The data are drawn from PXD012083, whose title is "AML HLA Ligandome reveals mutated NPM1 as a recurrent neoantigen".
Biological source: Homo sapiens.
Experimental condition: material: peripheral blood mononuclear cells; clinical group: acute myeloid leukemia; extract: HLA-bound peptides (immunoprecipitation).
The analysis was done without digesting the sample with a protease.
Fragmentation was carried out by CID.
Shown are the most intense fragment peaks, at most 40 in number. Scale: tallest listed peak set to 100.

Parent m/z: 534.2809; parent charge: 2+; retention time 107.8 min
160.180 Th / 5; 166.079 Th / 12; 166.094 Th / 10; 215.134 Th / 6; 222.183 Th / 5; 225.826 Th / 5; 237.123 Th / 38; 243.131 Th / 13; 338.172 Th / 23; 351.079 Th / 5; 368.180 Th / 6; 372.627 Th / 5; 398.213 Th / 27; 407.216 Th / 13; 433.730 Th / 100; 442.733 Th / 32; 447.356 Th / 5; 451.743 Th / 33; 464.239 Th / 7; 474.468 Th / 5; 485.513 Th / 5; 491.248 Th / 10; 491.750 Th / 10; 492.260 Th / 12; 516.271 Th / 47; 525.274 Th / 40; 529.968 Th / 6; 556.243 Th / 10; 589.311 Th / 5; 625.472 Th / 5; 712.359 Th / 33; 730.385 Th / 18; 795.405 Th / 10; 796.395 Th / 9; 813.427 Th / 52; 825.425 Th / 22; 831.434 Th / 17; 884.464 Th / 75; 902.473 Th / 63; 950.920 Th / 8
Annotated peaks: 884.464 b8-H2O | 902.473 b8 | 813.427 b7-H2O | 525.274 p-H2O++ | 237.123 y2 | 451.743 b8++ | 442.733 b8-H2O++ | 338.172 y3 | 825.425 y7 | 730.385 b6 | 831.434 b7 | 407.216 b7-H2O++ | 243.131 b2 | 556.243 y5
Possible sequences:
1. ELIRSMTAF: 0.99
Mods: none
Molecular formula: C47H78N12O14S
Monoisotopic mass: 1066.5481 Da
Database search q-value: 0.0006
From protein: Protein CMSS1 (CMSS1, Q9BQ75)
Protein positions: 170-178
Species: Homo sapiens
Measured neutral mass: 1066.547 Da